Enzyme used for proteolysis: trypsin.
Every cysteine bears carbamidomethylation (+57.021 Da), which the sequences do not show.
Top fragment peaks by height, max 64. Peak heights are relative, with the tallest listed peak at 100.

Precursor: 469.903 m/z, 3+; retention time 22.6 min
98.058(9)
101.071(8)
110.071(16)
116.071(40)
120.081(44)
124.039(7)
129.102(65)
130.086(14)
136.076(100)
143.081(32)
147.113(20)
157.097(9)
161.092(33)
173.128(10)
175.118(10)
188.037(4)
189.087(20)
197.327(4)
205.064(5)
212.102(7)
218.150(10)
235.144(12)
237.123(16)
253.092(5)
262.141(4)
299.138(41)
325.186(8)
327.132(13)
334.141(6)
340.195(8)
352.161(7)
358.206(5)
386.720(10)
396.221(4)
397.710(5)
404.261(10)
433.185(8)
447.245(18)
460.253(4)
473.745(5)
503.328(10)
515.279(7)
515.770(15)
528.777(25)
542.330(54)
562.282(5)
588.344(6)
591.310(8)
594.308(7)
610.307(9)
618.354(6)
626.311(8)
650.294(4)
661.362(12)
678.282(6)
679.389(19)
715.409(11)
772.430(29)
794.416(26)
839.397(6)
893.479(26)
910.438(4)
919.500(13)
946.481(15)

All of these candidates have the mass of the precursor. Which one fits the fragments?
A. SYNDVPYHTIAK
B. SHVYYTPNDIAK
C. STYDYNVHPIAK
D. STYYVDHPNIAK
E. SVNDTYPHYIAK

Option D.

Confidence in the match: confident
Explained peaks:
136.08	Y immonium
129.10	y1-H2O+
542.33	y5+
299.14	int(YY-CO)
161.09	a2+
893.48	y8+
794.42	y7+
528.78	y9++
189.09	b2+
147.11	y1+
679.39	y6+
447.25	y8++
110.07	H immonium
130.09	y1-NH3+
327.13	int(YY)
218.15	y2+
610.31	y10++
325.19	int(PNI)
340.20	y6++
352.16	int(VDH)
212.10	int(PN)
334.14	b3-H2O+
397.71	y7++
253.09	int(DH)
396.22	int(PNIA)
Looks chimeric with: GVGM[Oxidation]QFGPDVTKR [z=3] - b2+ 157.10, y1+ 175.12, y3+ 404.26, y4+ 503.33, y5+ 618.35, y6+ 715.41, y7+ 772.43, y8+ 919.50